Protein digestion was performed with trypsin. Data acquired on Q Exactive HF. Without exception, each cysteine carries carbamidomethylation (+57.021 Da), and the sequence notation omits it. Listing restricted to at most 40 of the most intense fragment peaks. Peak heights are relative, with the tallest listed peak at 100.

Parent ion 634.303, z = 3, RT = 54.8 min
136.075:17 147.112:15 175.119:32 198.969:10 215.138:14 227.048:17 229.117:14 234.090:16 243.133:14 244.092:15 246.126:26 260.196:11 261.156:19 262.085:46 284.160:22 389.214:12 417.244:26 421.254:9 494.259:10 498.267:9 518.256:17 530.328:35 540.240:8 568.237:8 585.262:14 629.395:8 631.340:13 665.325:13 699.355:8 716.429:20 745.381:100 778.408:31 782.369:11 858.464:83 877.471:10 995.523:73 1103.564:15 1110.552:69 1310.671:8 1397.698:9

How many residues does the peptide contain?
16 amino acid residues.

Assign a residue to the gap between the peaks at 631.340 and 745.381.
Observed 114.041, residue mass 114.043, matched to asparagine (N).

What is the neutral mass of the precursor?
1899.887 Da, calculated as (m/z − 1.00728) × 3.

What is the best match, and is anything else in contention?
TCLESSLDHINLEVDR
Confidence: almost certain

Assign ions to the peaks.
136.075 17 unassigned
147.112 15 unassigned
175.119 32 y1
198.969 10 unassigned
215.138 14 internal LE-CO
227.048 17 unassigned
229.117 14 internal LD
234.090 16 a2
243.133 14 internal LE
244.092 15 unassigned
246.126 26 unassigned
260.196 11 unassigned
261.156 19 unassigned
262.085 46 b2
284.160 22 unassigned
389.214 12 y3
417.244 26 unassigned
421.254 9 unassigned
494.259 10 unassigned
498.267 9 y8(2+)
518.256 17 y4
530.328 35 unassigned
540.240 8 unassigned
568.237 8 unassigned
585.262 14 unassigned
629.395 8 unassigned
631.340 13 y5
665.325 13 unassigned
699.355 8 y12(2+)
716.429 20 unassigned
745.381 100 y6
778.408 31 unassigned
782.369 11 unassigned
858.464 83 y7
877.471 10 unassigned
995.523 73 y8
1103.564 15 unassigned
1110.552 69 y9
1310.671 8 y11
1397.698 9 y12